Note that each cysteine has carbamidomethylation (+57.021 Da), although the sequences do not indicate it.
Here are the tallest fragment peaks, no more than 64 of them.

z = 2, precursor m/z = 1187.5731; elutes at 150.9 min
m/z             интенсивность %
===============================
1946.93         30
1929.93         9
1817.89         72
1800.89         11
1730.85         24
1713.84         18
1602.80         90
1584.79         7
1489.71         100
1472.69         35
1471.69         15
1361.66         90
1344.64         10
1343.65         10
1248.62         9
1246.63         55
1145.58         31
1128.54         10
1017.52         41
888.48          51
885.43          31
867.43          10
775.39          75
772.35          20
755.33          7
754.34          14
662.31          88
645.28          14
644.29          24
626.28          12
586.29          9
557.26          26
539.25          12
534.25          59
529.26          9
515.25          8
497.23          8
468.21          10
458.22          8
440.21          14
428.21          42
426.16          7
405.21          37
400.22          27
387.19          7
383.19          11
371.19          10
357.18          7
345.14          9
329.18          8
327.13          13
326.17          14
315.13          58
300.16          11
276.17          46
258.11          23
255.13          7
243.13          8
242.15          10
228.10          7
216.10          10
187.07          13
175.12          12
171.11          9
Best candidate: DAAGLESQLQDTQELLQEETR (prob. 0.99)
Calculated monoisotopic mass: 2373.1296 Da
Precursor mass error: +0.9 ppm
Matched intensity: 91%
Bonds covered: 19 of 20
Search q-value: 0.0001
Protein: Myosin-10 (Myh10, Q61879)
Taxon: Mus musculus
Stretches of unproven order: D1-A2
Peak annotations:
- GL internal, 171.11
- y(1), 175.12
- b(2), 187.07
- SQ internal, 216.10
- QL internal, 242.15
- LE internal, 243.13
- b(3), 258.11
- y(2), 276.17
- GLE internal, 300.16
- b(4), 315.13
- ESQ-18 internal, 327.13
- SQL internal, 329.18
- ESQ internal, 345.14
- LQD internal, 357.18
- QEL internal, 371.19
- a(5), 400.22
- y(3), 405.21
- b(5), 428.21
- LESQ internal, 458.22
- a(6), 529.26
- y(4), 534.25
- b(6)-18, 539.25
- b(6), 557.26
- b(7)-18, 626.28
- b(7), 644.29
- y(5)-17, 645.28
- y(5), 662.31
- b(8)-18, 754.34
- b(8), 772.35
- y(6), 775.39
- b(9)-18, 867.43
- b(9), 885.43
- y(7), 888.48
- y(8), 1017.52
- y(9), 1145.58
- y(10), 1246.63
- y(11)-18, 1343.65
- y(11)-17, 1344.64
- y(11), 1361.66
- y(12)-18, 1471.69
- y(12)-17, 1472.69
- y(12), 1489.71
- y(13)-18, 1584.79
- y(13), 1602.80
- y(14)-17, 1713.84
- y(14), 1730.85
- y(15), 1817.89
- y(16), 1946.93

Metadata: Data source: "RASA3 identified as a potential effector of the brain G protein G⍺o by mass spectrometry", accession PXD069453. Species: Mus musculus. The sample: material: whole brain lysate immunoprecipitate; treatment: anti-Gαo IP, GTPγS; dose: 100 µM nucleotide; extract: gel plug in-gel tryptic digest. The protease used was trypsin. Instrument: Q Exactive Plus (fragmentation by HCD).